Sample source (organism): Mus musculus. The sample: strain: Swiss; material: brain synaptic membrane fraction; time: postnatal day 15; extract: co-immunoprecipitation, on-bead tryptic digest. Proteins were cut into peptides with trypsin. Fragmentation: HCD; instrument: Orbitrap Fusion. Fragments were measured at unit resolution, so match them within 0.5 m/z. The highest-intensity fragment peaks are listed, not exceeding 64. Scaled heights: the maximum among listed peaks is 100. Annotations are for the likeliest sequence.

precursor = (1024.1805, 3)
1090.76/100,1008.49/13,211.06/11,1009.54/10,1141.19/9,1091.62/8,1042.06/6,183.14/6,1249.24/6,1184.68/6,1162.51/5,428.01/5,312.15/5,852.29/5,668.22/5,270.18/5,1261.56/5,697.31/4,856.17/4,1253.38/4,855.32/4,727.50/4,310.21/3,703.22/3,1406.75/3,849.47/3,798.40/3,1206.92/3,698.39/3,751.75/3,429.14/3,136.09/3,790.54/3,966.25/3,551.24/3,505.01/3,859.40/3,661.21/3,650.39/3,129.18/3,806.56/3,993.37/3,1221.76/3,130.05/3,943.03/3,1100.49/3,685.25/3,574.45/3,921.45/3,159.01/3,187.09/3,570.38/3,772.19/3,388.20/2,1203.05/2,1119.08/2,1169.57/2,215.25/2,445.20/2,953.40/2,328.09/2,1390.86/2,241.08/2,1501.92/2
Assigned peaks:
- y5, 661.21
- y7 +ME, 921.45
- y10 +GAL, 1162.51
- y11 +V, 1261.56
- y18^2+, 943.03
- y19^2+ +T, 993.37
- y20^2+ +P, 1042.06
- y21^2+ +P, 1090.76
- y23^2+ +ST, 1184.68
- y24^2+ +E, 1249.24
- b2 +SV, 187.09
- b7, 703.22
- b5-H2O, 428.01
- b7-H2O, 685.25
- a2, 159.01
- y22^2+ or b24^2+, 1141.19
Best hit: SVSDGQESTPPTPAPTSGIVGALMEVMQKR [90%]
Mods: none; Intensity explained: 48%; Cleavages seen: 11 of 29; Source protein: Actin nucleation-promoting factor WASL (Wasl, Q91YD9); Position in protein: 445-474; Measured neutral mass: 3069.520 Da; Order taken from the database: S1-V2, S3-Q6, S8-T9, P13-I19, G21-L23, M24-E25, V26-R30